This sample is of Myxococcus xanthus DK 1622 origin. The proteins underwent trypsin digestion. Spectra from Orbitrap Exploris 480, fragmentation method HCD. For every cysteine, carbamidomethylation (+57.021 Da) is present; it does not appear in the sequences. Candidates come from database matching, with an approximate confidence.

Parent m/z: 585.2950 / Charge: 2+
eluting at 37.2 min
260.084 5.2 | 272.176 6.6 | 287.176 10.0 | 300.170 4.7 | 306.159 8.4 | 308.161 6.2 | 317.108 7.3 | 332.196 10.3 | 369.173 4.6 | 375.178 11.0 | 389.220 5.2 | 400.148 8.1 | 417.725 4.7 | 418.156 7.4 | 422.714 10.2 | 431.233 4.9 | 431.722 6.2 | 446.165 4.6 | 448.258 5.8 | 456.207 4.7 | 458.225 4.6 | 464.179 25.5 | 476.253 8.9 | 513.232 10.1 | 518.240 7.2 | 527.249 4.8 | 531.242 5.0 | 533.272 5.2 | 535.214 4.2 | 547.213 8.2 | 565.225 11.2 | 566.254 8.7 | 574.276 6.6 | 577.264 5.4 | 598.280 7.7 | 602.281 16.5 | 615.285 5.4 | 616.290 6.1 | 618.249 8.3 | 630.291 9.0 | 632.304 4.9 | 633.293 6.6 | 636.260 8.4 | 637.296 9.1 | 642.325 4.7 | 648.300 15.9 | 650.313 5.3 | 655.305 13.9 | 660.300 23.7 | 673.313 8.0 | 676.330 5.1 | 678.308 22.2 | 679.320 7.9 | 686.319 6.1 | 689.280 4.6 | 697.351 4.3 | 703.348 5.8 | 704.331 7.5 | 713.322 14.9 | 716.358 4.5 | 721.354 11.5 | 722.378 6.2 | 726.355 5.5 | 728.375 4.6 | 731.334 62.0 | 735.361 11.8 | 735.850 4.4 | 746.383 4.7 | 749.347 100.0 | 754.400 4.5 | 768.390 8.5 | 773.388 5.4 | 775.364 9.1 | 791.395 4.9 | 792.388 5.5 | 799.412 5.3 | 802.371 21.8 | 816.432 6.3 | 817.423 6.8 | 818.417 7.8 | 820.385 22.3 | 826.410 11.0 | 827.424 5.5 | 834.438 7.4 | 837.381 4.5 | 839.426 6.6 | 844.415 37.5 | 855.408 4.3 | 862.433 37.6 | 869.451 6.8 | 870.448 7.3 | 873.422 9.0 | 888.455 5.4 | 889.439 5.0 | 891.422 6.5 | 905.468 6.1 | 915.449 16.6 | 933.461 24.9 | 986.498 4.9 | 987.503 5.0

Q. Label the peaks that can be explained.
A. 749.347 b8; 731.334 b8-H2O; 862.433 b9; 844.415 b9-H2O; 933.461 b10; 820.385 y9-H2O; 915.449 b10-H2O; 648.300 b7; 721.354 a8; 332.196 b3; 630.291 b7-H2O; 476.253 b5; 834.438 a9; 317.108 int GSGD; 308.161 y3; 448.258 a5; 533.272 b6; 389.220 b4; 676.330 y7-H2O; 987.503 b11-H2O 13C; 986.498 b11-H2O

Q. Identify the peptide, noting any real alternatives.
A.
#1 ALFGSGDTIAAF	99%

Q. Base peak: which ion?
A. That's b8 at m/z 749.347, in other words the first 8 residues (ALFGSGDT), charge 1+.

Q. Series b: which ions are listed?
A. b3, b4, b5, b6, b7, b8, b9 and b10.